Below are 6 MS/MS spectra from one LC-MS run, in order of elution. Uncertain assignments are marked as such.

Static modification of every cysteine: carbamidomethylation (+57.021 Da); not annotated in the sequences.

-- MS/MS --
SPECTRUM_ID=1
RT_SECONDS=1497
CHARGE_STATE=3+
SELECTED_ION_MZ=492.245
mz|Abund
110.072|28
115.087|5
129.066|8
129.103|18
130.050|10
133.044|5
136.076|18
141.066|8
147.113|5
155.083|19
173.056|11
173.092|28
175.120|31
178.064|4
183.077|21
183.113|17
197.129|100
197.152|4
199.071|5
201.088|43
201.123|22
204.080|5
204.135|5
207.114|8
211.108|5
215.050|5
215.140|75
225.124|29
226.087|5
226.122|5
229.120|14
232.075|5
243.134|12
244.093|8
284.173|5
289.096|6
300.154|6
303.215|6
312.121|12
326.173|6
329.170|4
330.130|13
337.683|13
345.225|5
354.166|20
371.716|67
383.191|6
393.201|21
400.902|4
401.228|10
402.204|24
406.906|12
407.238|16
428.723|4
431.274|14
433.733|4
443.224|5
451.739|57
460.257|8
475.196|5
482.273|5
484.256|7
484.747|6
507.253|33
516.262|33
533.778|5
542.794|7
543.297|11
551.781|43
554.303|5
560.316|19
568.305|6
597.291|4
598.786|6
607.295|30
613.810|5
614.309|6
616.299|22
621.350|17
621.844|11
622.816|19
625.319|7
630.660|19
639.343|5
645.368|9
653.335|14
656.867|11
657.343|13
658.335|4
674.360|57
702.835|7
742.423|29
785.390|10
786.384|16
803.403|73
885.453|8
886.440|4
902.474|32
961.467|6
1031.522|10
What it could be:
* ELEAEVENEQKR isolated at M+1, high, 99%
Bonds covered: 10 of 11
What each peak is: {"a2": 215.140, "y6": 803.403, "y7²⁺": 451.739, "y5": 674.360, "internal EA": 201.088, "y9²⁺": 551.781, "y8-H2O²⁺": 507.253, "y8²⁺": 516.262, "y7": 902.474, "y1": 175.120, "y10-H2O²⁺": 607.295, "b2-H2O": 225.124, "internal EA-CO": 173.092, "y6²⁺": 402.204, "internal EV-CO": 201.123, "y10²⁺": 616.299, "internal EA-H2O": 183.077, "y6-H2O²⁺": 393.201, "b3-H2O": 354.166, "y4": 560.316, "y6-NH3": 786.384, "internal EV": 229.120, "y3": 431.274, "y5²⁺": 337.683, "internal EAE": 330.130, "internal EAE-H2O": 312.121, "b2": 243.134, "y8": 1031.522, "y6-H2O": 785.390, "y7-NH3": 885.453, "internal EN": 244.093, "y2": 303.215, "internal AEV": 300.154, "y7-NH3²⁺": 443.224, "internal EV-H2O": 211.108, "y5-NH3²⁺": 329.170}

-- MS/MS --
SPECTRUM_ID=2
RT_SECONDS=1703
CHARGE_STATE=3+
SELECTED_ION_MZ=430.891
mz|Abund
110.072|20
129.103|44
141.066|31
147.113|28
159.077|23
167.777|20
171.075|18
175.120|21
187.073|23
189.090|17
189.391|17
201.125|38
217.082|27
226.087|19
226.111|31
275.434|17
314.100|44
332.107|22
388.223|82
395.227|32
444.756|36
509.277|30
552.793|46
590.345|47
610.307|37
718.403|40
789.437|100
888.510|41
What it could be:
* AN[Deamidated]SEVAQWRTK, fairly high, 90%
Bonds covered: 8 of 10
What each peak is: {"y6": 789.437, "y4": 590.345, "y9²⁺": 552.793, "y1-H2O": 129.103, "y7": 888.510, "y5": 718.403, "y10²⁺": 610.307, "y7²⁺": 444.756, "y6²⁺": 395.227, "y8²⁺": 509.277, "y1": 147.113, "internal SE": 217.082, "a2": 159.077, "b2": 187.073, "internal SE-CO": 189.090}

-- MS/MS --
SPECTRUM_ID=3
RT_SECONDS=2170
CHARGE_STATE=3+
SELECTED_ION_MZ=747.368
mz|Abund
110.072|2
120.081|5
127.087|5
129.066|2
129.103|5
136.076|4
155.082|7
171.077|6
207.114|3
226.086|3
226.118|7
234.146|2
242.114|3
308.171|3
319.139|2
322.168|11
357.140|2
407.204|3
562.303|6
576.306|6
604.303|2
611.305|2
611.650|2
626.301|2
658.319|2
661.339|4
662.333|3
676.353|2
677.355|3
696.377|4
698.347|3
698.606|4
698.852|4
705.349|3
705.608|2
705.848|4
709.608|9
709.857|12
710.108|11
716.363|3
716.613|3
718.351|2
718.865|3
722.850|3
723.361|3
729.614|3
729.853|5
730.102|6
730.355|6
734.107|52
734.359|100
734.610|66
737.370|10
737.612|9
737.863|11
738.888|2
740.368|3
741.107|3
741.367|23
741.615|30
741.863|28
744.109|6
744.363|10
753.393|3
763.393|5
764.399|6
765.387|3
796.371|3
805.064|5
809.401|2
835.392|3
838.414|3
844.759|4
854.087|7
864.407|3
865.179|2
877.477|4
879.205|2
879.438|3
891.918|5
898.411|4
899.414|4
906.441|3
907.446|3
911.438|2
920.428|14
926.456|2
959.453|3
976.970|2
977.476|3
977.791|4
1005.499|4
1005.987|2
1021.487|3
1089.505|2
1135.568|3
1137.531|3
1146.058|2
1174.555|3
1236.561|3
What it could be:
* AYK[Carbamyl]RQSEEAEELSNTNLSK, very low, 30%
* [Carbamyl]-AYKRQSEEAEELSNTNLSK, very low, 5%
The fragments leave the site open.
What each peak is (top candidate): {"prec-H2O³⁺": 741.367, "b12-H2O²⁺": 730.355, "b4": 562.303, "y7": 763.393, "y1-H2O": 129.103, "imm(Y)": 136.076, "b7 isotope": 907.446, "b7": 906.441, "a2": 207.114, "y2": 234.146, "b9-NH3": 1089.505, "y6": 676.353}

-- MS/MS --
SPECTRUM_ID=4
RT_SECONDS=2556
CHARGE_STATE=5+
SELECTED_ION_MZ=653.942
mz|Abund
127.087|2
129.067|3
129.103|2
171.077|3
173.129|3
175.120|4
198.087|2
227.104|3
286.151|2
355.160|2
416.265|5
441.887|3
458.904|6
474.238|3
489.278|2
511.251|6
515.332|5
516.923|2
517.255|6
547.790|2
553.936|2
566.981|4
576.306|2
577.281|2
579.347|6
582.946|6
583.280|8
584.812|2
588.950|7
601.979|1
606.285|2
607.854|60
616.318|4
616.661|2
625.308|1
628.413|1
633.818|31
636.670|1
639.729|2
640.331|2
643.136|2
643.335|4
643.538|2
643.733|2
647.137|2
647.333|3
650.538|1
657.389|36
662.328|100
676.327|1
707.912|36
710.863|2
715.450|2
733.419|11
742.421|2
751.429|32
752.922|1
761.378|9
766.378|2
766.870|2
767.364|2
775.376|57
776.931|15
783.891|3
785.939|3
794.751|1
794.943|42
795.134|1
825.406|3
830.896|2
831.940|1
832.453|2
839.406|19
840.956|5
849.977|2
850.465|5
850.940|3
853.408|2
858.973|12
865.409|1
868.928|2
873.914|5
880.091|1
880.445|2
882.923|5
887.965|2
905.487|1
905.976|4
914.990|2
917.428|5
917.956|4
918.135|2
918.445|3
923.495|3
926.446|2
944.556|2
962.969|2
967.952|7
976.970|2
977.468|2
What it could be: not identified

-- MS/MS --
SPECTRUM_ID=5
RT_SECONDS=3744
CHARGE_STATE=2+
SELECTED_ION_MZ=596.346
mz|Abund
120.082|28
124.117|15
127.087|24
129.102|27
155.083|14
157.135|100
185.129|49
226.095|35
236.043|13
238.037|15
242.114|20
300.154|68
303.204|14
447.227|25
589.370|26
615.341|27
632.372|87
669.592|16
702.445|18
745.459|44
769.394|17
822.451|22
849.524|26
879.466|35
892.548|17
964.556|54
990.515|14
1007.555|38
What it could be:
* ALDFIASK[Carbamyl]GVK, fairly high, 90%
Bonds covered: 5 of 10
What each peak is: {"a2": 157.135, "y6": 632.372, "b3": 300.154, "b2": 185.129, "y7": 745.459, "y9": 1007.555, "imm(F)": 120.082, "y1-H2O": 129.102, "b4": 447.227, "y3": 303.204}

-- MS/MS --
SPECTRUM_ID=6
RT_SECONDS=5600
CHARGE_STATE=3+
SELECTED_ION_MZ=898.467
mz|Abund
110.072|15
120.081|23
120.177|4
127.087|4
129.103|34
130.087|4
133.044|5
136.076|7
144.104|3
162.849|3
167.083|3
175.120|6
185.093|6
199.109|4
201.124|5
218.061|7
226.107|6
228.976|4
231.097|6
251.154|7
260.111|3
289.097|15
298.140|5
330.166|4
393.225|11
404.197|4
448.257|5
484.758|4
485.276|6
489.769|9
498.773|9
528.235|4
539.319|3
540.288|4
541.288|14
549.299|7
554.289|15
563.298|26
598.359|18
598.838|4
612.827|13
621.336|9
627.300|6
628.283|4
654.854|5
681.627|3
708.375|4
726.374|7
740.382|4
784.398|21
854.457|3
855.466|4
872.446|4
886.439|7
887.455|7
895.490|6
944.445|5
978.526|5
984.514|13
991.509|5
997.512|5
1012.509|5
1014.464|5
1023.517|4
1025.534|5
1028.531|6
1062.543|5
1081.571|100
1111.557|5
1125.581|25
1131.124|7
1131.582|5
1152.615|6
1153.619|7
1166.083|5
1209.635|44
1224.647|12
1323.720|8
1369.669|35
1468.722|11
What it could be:
* LN[Deamidated]GAKIPAETEVVCGAPSIYLDFAR isolated at M+1, fairly high, 90%
Bonds covered: 15 of 24
What each peak is: {"y9": 1081.571, "y11": 1209.635, "y12": 1369.669, "b11²⁺": 563.298, "b11": 1125.581, "imm(F)": 120.081, "y6": 784.398, "b6": 598.359, "internal CGA": 289.097, "b11-H2O²⁺": 554.289, "y9²⁺": 541.288, "b12²⁺": 612.827, "y8": 984.514, "b12": 1224.647, "y3": 393.225, "y13": 1468.722, "y5": 621.336, "b10²⁺": 498.773, "b10-H2O²⁺": 489.769, "b13": 1323.720, "imm(Y)": 136.076, "internal CG": 218.061, "y10 isotope": 1153.619, "internal PS": 185.093, "y10": 1152.615, "y1": 175.120, "internal ET": 231.097, "b9": 895.490, "b5": 485.276, "internal PAETEV": 627.300, "b10-H2O": 978.526, "imm(C(cam))": 133.044, "internal PAE": 298.140, "a2": 201.124, "internal TEV": 330.166, "internal PAETE": 528.235, "internal PS-H2O": 167.083}

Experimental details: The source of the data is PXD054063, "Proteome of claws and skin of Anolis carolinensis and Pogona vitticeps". The study covers Anolis carolinensis and Pogona vitticeps. Conditions of this sample: material: back skin. The peptides result from digestion with trypsin. Data were collected with HCD fragmentation on Orbitrap Exploris 480.